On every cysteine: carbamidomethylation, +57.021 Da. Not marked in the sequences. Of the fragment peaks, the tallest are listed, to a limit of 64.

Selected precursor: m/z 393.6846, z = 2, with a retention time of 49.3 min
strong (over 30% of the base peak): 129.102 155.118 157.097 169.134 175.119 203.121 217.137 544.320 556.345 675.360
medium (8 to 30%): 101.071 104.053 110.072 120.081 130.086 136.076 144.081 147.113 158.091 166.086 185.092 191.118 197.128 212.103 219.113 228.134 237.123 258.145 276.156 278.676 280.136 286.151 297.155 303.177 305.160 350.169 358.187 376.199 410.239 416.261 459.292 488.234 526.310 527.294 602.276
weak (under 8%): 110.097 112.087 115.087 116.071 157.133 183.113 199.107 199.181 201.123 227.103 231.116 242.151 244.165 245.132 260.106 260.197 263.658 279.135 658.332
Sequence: SPNPDEK
Confidence in the match: 0.90
Alternative assignments: none in contention
Chemical formula: C32H51N9O14
Explained intensity: 16%
Bonds covered: 5 of 6
Protein: Syntaxin-1A (STX1A, Q16623)
Residues: 64-70
Protein's organism: Homo sapiens
Neutral mass: 785.355 Da
Order not shown by the fragments: P4-D5
Marked peaks:
y1+	147.113
y2+	276.156
y4+	488.234
y5+	602.276
y6++	350.169
b2+	185.092
y1-H2O+	129.102
y1-NH3+	130.086
y2-H2O+	258.145
a2+	157.097

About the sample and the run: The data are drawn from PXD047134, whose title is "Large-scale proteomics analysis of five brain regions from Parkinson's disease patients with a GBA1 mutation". The material is from Homo sapiens. Recorded for this sample: material: brain tissue; clinical group: idiopathic Parkinson's disease. Proteolysis was carried out with trypsin. MS2 spectra: HCD, acquired on Q Exactive HF.